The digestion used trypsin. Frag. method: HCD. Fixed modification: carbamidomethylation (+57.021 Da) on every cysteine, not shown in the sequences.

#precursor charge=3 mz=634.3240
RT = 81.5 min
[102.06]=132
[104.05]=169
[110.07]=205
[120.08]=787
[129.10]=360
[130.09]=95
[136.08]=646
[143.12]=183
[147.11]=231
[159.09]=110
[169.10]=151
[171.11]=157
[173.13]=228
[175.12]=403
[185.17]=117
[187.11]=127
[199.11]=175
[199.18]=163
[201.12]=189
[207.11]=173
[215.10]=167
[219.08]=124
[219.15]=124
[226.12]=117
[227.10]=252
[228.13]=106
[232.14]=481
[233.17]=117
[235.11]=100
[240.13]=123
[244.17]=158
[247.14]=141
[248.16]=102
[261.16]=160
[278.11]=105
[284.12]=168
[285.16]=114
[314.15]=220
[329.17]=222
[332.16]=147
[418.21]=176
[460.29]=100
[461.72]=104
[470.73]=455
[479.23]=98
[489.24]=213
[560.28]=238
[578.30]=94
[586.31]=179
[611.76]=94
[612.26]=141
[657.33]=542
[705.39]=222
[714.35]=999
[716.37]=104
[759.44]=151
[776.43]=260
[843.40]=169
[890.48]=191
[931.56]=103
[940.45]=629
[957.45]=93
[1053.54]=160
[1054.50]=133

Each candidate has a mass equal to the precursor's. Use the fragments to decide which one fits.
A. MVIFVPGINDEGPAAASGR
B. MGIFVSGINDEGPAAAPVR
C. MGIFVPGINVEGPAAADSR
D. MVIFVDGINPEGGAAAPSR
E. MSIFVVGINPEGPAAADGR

Candidate E.

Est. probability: 99%
Assignments: 175.12 y1, 232.14 y2, 418.21 y4, 489.24 y5, 560.28 y6, 657.33 y7, 329.17 y7++, 714.35 y8, 843.40 y9, 940.45 y10, 470.73 y10++, 1054.50 y11, 219.08 b2, 332.16 b3, 479.23 b4, 578.30 b5, 461.72 y10-H2O++, 314.15 b3-H2O, 143.12 int GI-CO, 169.10 int PA, 171.11 int GI, 173.13 int SI-CO, 199.11 int PE-CO, 201.12 int SI, 219.15 int FV-CO, 226.12 int GPA, 227.10 int PE, 228.13 int IN, 233.17 int IF-CO, 240.13 int PAA, 247.14 int FV, 261.16 int IF, 284.12 int PEG, 285.16 int GIN, 102.06 imm(E), 104.05 imm(M), 120.08 imm(F)